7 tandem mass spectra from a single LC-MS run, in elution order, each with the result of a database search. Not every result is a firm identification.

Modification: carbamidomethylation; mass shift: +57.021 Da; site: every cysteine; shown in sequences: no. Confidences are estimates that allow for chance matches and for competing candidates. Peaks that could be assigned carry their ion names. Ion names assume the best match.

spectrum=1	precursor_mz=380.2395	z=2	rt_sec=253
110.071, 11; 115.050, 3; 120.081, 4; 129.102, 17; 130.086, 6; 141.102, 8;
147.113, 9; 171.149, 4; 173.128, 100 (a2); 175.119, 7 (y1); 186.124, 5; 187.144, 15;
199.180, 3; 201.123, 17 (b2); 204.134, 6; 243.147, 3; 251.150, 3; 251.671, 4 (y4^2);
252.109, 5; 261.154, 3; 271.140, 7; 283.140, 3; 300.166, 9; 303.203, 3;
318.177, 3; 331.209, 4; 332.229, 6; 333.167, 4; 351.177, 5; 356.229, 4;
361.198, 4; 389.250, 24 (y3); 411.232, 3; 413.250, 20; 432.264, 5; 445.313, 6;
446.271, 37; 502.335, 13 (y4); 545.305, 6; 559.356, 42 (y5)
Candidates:
* SLGLTIR - very low
* SLLGTLR - very low

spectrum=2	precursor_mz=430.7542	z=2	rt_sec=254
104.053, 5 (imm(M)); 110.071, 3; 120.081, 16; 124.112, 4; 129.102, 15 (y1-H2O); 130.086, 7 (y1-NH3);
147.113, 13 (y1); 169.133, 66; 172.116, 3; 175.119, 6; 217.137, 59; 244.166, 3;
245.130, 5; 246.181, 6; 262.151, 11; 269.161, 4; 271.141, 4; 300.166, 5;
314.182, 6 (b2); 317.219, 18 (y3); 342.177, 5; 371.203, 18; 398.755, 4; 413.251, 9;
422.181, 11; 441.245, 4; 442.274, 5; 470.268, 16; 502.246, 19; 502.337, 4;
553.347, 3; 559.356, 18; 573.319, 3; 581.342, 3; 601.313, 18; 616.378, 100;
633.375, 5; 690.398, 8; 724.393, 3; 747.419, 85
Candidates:
* K(gg)AMVVAK - very low
* PFWIGLK - very low

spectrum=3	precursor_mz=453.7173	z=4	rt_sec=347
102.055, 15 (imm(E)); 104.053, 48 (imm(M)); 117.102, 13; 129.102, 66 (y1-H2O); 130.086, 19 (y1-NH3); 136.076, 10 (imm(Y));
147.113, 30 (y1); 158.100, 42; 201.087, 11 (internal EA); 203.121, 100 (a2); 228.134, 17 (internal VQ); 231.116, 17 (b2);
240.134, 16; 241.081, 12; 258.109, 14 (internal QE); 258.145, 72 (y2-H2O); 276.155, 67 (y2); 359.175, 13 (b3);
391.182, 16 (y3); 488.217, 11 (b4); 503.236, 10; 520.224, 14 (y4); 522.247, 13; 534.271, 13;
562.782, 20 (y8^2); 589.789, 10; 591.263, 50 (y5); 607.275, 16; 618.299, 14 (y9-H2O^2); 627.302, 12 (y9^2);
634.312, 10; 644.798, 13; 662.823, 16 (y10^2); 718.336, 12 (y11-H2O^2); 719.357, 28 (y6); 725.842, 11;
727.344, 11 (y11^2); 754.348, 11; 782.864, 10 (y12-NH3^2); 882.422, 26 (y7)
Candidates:
* MVQEAEK(gg)YKAEDEK - very high
Modified residues: a diglycine remnant of ubiquitin on K7
Backbone bonds with an ion: 12 of 13

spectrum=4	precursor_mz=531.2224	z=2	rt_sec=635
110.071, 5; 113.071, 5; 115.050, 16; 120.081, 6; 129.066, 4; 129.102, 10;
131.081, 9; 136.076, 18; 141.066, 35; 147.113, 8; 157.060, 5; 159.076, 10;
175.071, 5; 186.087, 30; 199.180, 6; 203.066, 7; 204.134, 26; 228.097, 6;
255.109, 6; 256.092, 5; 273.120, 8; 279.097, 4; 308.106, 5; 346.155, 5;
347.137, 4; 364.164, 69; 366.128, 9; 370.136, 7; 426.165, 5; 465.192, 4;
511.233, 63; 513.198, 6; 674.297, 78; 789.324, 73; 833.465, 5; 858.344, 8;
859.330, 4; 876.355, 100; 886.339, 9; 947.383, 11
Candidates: no confident match

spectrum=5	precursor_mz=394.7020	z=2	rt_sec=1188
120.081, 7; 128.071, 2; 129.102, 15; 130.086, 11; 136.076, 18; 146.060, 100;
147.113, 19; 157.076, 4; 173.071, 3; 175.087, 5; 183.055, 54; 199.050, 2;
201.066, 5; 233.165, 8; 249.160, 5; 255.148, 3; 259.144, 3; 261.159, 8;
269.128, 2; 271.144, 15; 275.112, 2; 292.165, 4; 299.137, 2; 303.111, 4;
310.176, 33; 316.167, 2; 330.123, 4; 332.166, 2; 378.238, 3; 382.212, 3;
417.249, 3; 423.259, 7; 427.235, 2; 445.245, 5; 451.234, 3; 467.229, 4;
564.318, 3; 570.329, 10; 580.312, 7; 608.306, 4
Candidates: none found

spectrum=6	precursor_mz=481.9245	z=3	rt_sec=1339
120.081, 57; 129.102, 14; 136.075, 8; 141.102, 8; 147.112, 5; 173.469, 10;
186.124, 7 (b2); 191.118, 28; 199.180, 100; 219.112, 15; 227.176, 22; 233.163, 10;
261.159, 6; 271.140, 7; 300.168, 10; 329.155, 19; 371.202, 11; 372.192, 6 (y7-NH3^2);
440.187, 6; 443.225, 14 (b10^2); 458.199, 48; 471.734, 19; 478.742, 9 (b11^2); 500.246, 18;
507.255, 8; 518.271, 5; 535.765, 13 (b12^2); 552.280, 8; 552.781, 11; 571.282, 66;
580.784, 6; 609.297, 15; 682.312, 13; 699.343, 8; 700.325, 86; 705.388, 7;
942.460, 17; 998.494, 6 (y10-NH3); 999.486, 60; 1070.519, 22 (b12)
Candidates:
* KGDKTPGSGGANLK(gg) - low
* K(gg)GDKTPGSGGANLK - very low

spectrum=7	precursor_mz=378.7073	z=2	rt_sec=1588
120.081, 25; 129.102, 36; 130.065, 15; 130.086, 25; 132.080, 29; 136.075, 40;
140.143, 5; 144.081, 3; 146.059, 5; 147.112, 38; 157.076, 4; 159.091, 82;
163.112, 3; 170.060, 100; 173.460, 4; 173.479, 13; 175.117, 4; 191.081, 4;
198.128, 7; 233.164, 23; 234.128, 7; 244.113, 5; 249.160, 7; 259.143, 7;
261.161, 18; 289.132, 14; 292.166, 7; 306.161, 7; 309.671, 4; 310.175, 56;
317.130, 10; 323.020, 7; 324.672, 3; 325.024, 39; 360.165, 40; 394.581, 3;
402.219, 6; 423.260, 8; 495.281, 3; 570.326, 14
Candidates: none found

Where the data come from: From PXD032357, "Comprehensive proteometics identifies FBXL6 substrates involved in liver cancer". Sample: Mus musculus. Sample details: material: liver tissue; health: tumour-adjacent tissue. The digestion used trypsin. Mass spectrometer: Orbitrap Fusion. Fragmentation method: HCD.